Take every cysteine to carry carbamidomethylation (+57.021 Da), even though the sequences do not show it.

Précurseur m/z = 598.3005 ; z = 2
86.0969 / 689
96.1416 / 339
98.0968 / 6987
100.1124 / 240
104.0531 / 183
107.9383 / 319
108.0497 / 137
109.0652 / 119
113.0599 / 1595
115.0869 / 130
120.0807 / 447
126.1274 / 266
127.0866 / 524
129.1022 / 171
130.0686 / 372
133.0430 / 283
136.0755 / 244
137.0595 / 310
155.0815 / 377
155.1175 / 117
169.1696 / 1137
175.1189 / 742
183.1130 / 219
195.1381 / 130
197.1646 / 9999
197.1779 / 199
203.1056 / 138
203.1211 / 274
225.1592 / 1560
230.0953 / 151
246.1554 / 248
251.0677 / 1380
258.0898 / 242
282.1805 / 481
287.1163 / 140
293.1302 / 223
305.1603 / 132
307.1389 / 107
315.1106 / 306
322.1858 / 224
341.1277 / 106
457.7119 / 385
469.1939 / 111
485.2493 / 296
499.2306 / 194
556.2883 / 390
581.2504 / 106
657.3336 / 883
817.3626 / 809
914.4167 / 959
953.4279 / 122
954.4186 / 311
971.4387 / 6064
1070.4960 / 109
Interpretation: (+26.02)-VVGPCTAYFR
Probability: 75%
Observed mass: 1194.586 Da
Interpreted peaks: {"98.0968": "a1", "120.0807": "imm F", "127.0866": "int GP-CO", "133.0430": "imm C(cam)", "136.0755": "imm Y", "155.0815": "int GP", "175.1189": "y1", "197.1646": "a2", "225.1592": "b2", "230.0953": "int PC-CO", "258.0898": "int PC", "282.1805": "b3", "305.1603": "y2-NH3", "315.1106": "int GPC", "322.1858": "y2", "457.7119": "y7++", "485.2493": "y3", "556.2883": "y4", "657.3336": "y5", "817.3626": "y6", "914.4167": "y7", "953.4279": "y8-H2O", "954.4186": "y8-NH3", "971.4387": "y8", "1070.4960": "y9"}

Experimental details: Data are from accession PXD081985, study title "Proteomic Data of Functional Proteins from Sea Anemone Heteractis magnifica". Sample details: organism: Heteractis magnifica; material: tentacle tissue. The digesting enzyme was trypsin. MS/MS on Q Exactive, fragmentation by HCD.